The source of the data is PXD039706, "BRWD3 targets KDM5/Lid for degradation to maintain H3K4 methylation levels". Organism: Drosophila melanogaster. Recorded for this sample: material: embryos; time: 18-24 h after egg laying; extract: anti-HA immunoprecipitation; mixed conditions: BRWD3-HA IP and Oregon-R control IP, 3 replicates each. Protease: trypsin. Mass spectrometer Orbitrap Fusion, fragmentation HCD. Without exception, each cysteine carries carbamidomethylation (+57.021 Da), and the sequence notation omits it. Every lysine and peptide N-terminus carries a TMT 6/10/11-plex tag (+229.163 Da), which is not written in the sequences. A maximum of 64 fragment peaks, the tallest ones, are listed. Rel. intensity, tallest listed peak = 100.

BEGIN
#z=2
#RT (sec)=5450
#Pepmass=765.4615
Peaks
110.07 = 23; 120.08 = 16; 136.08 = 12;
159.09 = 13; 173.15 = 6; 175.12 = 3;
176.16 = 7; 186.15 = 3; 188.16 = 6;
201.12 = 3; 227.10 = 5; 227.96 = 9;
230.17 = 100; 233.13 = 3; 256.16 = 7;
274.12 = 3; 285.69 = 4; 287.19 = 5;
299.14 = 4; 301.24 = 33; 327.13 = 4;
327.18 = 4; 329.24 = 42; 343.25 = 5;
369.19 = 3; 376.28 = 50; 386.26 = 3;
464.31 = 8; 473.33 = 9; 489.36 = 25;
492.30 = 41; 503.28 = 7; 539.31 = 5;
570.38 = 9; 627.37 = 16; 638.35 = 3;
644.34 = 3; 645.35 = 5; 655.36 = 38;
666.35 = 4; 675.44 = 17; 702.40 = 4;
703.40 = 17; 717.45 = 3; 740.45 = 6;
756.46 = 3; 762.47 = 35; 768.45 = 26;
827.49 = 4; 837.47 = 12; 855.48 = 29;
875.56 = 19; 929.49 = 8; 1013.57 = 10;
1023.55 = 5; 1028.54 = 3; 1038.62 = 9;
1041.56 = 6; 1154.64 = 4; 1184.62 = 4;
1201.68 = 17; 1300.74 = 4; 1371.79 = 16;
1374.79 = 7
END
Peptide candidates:
1. VYYLSWLK (very strong, 99%)
PTMs: only the fixed ones
Chemical formula: C71[13C]8H118N12[15N]2O16
Calculated monoisotopic mass: 1528.9059 Da
Matched intensity: 73%
Backbone bonds with an ion: 7 of 7
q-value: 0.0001
Stretches of unproven order: none
Annotated peaks: 376.28 is y1, 489.36 is y2, 675.44 is y3, 762.47 is y4, 875.56 is y5, 1038.62 is y6, 1201.68 is y7, 329.24 is b1, 492.30 is b2, 655.36 is b3, 768.45 is b4, 855.48 is b5, 1041.56 is b6, 1154.64 is b7, 837.47 is b5-H2O, 1023.55 is b6-H2O, 301.24 is a1, 464.31 is a2, 627.37 is a3, 740.45 is a4, 827.49 is a5, 1013.57 is a6, 756.46 is precursor-H2O^2, 201.12 is internal-LS, 274.12 is internal-SW, 299.14 is internal-YY-CO, 327.13 is internal-YY, 136.08 is imm(Y), 159.09 is imm(W), 230.17 is whole tag